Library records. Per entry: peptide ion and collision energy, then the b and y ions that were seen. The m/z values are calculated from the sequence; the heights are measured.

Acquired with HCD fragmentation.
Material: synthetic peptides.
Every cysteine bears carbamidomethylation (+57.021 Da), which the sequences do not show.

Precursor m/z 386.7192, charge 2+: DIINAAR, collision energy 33
[175.1190, 75] y1
[229.1183, 20] b2
[246.1561, 5] y2
[317.1932, 15] y3
[431.2361, 65] y4
[527.2824, 6] b5
[544.3202, 100] y5

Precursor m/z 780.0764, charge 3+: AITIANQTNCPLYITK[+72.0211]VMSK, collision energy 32
[147.1128, 19] y1
[185.1284, 58] b2
[234.1448, 42] y2
[286.1761, 68] b3
[365.1853, 52] y3
[383.2124, 8] y6++
[399.2602, 16] b4
[439.7544, 2] y7++
[464.2537, 50] y4
[470.2973, 21] b5
[521.2861, 2] y8++
[584.3402, 6] b6
[626.3545, 6] y10++
[664.3698, 29] y5
[712.3988, 10] b7
[765.4175, 85] y6
[813.4465, 6] b8
[878.5016, 93] y7
[927.4894, 5] b9
[937.9877, 6] b16++
[970.4844, 4] y16++
[1041.5649, 100] y8
[1053.0421, 1] b18++
[1087.5200, 1] b10
[1134.0923, 1] y19++
[1154.6489, 15] y9
[1184.5729, 18] b11
[1251.7018, 43] y10

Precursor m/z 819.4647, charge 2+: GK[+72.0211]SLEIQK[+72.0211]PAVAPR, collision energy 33
[175.1190, 15] y1
[258.1448, 36] b2
[272.1717, 25] y2
[343.2088, 32] y3
[345.1768, 34] b3
[513.3143, 6] y5
[610.3671, 100] y6
[700.3876, 11] b6
[810.4832, 43] y7
[938.5418, 74] y8
[1051.6259, 78] y9
[1180.6685, 59] y10
[1293.7526, 35] y11
[1380.7845, 45] y12

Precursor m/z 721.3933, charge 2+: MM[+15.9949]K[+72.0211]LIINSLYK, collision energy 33
[147.1128, 29] y1
[279.0832, 61] b2
[310.1761, 49] y2
[353.1873, 2] b5++
[423.2602, 13] y3
[479.1992, 88] b3
[510.2922, 27] y4
[582.3553, 3] y9++
[592.2833, 27] b4
[624.3351, 50] y5
[655.8730, 8] y10++
[705.3674, 15] b5
[737.4192, 79] y6
[818.4514, 5] b6
[850.5033, 100] y7
[963.5873, 95] y8
[1019.5264, 5] b8
[1163.7035, 95] y9
[1310.7389, 4] y10

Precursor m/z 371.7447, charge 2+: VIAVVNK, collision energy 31
[147.1128, 17] y1
[213.1598, 25] b2
[230.1499, 1] y4++
[261.1557, 28] y2
[284.1969, 10] b3
[322.2105, 2] y6++
[360.2242, 22] y3
[383.2653, 2] b4
[459.2926, 11] y4
[530.3297, 100] y5
[643.4138, 14] y6

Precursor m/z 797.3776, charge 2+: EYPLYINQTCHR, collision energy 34
[175.1190, 37] y1
[293.1132, 27] b2
[312.1779, 9] y2
[390.1660, 15] b3
[408.1825, 4] y6++
[464.7245, 5] y7++
[472.2085, 9] y3
[503.2500, 5] b4
[546.2562, 24] y8++
[573.2562, 22] y4
[602.7982, 7] y9++
[651.3246, 55] y10++
[701.3148, 19] y5
[815.3577, 100] y6
[928.4418, 86] y7
[1091.5051, 99] y8
[1204.5891, 33] y9
[1301.6420, 44] y10

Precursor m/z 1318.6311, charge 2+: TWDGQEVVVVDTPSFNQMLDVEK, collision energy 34
[288.1343, 55] b2
[375.2238, 26] y3
[403.1612, 36] b3
[490.2508, 21] y4
[588.2413, 27] b5
[603.3348, 35] y5
[717.2839, 43] b6
[734.3753, 30] y6
[816.3522, 32] b7
[862.4339, 24] y7
[915.4207, 41] b8
[976.4768, 36] y8
[1307.6300, 100] y11
[1408.6777, 53] y12
[1523.7046, 59] y13
[1622.7731, 64] y14
[1721.8414, 49] y15
[1820.9099, 25] y16

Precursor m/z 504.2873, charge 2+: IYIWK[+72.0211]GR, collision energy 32
[175.1190, 9] y1
[232.1404, 11] y2
[277.1547, 55] b2
[309.6715, 3] y4++
[366.2136, 4] y5++
[390.2387, 2] b3
[432.2565, 24] y3
[447.7452, 1] y6++
[576.3181, 1] b4
[618.3358, 77] y4
[731.4199, 100] y5
[776.4341, 1] b5
[894.4832, 33] y6

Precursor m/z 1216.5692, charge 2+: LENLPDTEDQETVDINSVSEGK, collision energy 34
[147.1128, 5] y1
[204.1343, 27] y2
[243.1339, 64] b2
[333.1768, 6] y3
[357.1768, 100] b3
[420.2089, 57] y4
[470.2609, 11] b4
[519.2773, 14] y5
[606.3093, 21] y6
[720.3522, 29] y7
[833.4363, 19] y8
[948.4633, 30] y9
[981.9424, 7] y18++
[1047.5317, 16] y10
[1148.5793, 21] y11
[1277.6219, 9] y12
[1405.6805, 8] y13
[1520.7075, 7] y14
[1750.7977, 6] y16
[1962.8774, 8] y18

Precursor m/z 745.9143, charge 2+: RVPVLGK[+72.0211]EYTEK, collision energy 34
[147.1128, 65] y1
[256.1768, 24] b2
[276.1554, 33] y2
[377.2031, 32] y3
[411.7634, 7] b7++
[452.2980, 20] b4
[476.2847, 7] b8++
[540.2664, 23] y4
[565.3820, 37] b5
[608.3402, 6] b10++
[618.3295, 8] y10++
[622.4035, 15] b6
[669.3090, 11] y5
[822.5196, 39] b7
[926.4465, 11] y7
[951.5622, 100] b8
[1039.5306, 12] y8
[1114.6255, 38] b9
[1215.6732, 34] b10
[1235.6519, 16] y10
[1334.7202, 6] y11
[1344.7158, 48] b11

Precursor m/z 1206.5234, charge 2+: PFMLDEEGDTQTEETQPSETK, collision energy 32
[147.1128, 5] y1
[245.1284, 50] b2
[248.1605, 18] y2
[376.1689, 36] b3
[464.2351, 8] y4
[489.2530, 9] b4
[561.2878, 100] y5
[604.2800, 17] b5
[689.3464, 6] y6
[733.3225, 6] b6
[790.3941, 13] y7
[862.3651, 8] b7
[919.4367, 11] y8
[962.4005, 1] y17++
[1034.4136, 7] b9
[1048.4794, 6] y9
[1135.4612, 3] b10
[1149.5270, 7] y10
[1263.5198, 2] b11
[1277.5856, 5] y11
[1364.5675, 1] b12
[1378.6333, 10] y12
[1493.6602, 5] y13
[1550.6816, 9] y14
[1622.6527, 1] b14
[1679.7242, 6] y15
[1723.7003, 1] b15
[1808.7668, 4] y16
[1851.7589, 1] b16
[1923.7938, 1] y17

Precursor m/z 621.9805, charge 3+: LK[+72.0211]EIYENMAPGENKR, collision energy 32
[175.1190, 29] y1
[222.1286, 1] b3++
[303.2139, 3] y2
[314.2074, 16] b2
[350.6905, 30] y6++
[386.2090, 7] y7++
[424.7236, 6] b6++
[443.2500, 20] b3
[451.7293, 2] y8++
[481.7451, 3] b7++
[508.7507, 2] y9++
[546.2994, 6] y4
[556.3341, 11] b4
[582.7839, 1] b9++
[603.3209, 20] y5
[654.8037, 7] y11++
[700.3737, 100] y6
[711.3457, 7] y12++
[719.3974, 8] b5
[771.4108, 22] y7
[775.8670, 6] y13++
[781.3638, 1] b13++
[845.4113, 1] b14++
[848.4400, 9] b6
[875.9250, 3] y14++
[902.4512, 9] y8
[962.4829, 18] b7
[1016.4942, 3] y9
[1093.5234, 2] b8
[1145.5367, 4] y10
[1308.6001, 1] y11
[1421.6842, 1] y12

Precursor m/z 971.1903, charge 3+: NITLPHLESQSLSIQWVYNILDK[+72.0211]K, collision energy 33
[147.1128, 28] y1
[228.1343, 40] b2
[329.1819, 31] b3
[347.2289, 61] y2
[462.2558, 41] y3
[575.3399, 34] y4
[688.4240, 17] y5
[802.4669, 33] y6
[965.5302, 100] y7
[1064.5986, 54] y8
[1133.5950, 19] b10
[1250.6780, 44] y9